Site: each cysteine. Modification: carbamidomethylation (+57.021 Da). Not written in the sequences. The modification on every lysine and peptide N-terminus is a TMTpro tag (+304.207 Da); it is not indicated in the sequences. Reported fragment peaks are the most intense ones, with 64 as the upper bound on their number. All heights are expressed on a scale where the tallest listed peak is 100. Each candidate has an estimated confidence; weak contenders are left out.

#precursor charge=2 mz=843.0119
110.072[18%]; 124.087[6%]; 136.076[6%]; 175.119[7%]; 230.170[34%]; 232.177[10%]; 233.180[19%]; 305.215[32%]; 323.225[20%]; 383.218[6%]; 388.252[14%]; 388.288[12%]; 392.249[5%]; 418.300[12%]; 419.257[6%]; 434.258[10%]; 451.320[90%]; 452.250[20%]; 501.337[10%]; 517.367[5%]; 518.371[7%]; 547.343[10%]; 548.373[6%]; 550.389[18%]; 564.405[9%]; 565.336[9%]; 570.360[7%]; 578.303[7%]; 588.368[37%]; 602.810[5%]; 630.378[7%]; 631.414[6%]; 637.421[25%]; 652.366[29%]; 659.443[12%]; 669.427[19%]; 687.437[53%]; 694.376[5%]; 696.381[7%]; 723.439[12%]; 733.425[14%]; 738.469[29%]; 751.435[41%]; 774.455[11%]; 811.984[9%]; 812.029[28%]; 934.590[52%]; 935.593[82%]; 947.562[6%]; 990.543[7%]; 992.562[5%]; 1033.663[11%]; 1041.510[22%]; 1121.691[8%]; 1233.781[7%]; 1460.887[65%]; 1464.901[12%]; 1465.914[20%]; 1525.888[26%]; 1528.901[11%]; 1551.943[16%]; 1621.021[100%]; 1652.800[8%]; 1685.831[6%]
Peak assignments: 451.32 is y1, 687.44 is b4-CH4SO, 934.59 is y6, 751.44 is b4, 588.37 is b3-CH4SO, 305.22 is intact tag, 652.37 is b3, 738.47 is y4, 637.42 is y3, 452.25 is b1, 550.39 is y2, 733.43 is b4-H2O, 723.44 is a4, 1033.66 is y7, 501.34 is b2-CH4SO, 565.34 is b2, 1233.78 is y9, 947.56 is b6
Proposed sequence: M[+15.9949]LSVPVTSVK (confidence 99%)
Mods: oxidation on M1; Formula: C63[13C]14H135N13[15N]4O21S; Error: +0.1 ppm; Bond coverage: 8 of 9; From protein: Armadillo repeat-containing protein 10 isoform X1 (ARMC10, A0A9F2QUN5); Location: 142-151; Taxon: Python bivittatus; Neutral mass: 1684.009 Da; Order not shown by the fragments: P5-V6

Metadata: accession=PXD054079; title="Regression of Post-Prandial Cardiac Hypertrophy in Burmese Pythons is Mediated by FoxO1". Taxonomy: Python bivittatus. Experimental condition: material: heart ventricle tissue; mixed: pooled feeding timepoints (TMT multiplex). Proteins were proteolysed with trypsin. The instrument in this experiment was Q Exactive HF-X. Charge deconvolution was applied to those fragments whose charge was readable.